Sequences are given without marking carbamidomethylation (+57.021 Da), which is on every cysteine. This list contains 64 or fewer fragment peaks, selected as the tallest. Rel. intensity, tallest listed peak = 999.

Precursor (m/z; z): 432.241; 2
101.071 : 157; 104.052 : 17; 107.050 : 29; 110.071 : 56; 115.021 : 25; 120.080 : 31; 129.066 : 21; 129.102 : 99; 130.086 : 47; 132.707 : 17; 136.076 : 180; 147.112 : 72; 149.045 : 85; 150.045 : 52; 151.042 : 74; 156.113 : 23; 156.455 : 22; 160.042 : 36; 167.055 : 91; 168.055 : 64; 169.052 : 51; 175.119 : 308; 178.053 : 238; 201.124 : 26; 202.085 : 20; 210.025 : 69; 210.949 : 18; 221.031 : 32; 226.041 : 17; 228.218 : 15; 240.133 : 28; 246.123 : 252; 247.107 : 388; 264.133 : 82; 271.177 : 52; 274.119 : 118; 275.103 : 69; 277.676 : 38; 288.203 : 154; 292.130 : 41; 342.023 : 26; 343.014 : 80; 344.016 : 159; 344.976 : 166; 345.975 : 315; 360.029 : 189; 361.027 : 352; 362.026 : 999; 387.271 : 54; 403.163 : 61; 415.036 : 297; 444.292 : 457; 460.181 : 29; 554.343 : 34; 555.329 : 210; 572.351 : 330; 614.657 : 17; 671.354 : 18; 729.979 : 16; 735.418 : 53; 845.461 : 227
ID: QYQGVLR
Estimated confidence: 99%
Theoretical neutral mass: 862.4661 Da
Bond coverage: 6 of 6
Neutral mass: 862.467 Da
Identified fragments:
* 101.071 = a1
* 136.076 = Y immonium
* 175.119 = y1
* 264.133 = a2
* 271.177 = y2-NH3
* 274.119 = b2-H2O
* 275.103 = b2-NH3
* 288.203 = y2
* 292.130 = b2
* 387.271 = y3
* 403.163 = b3-NH3
* 444.292 = y4
* 460.181 = b4-NH3
* 555.329 = y5-NH3
* 572.351 = y5
* 671.354 = b6-H2O
* 735.418 = y6

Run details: The digesting enzyme was trypsin. MS/MS acquired on Orbitrap Fusion. Fragment m/z values are singly charged equivalents where a charge could be assigned, and as recorded otherwise.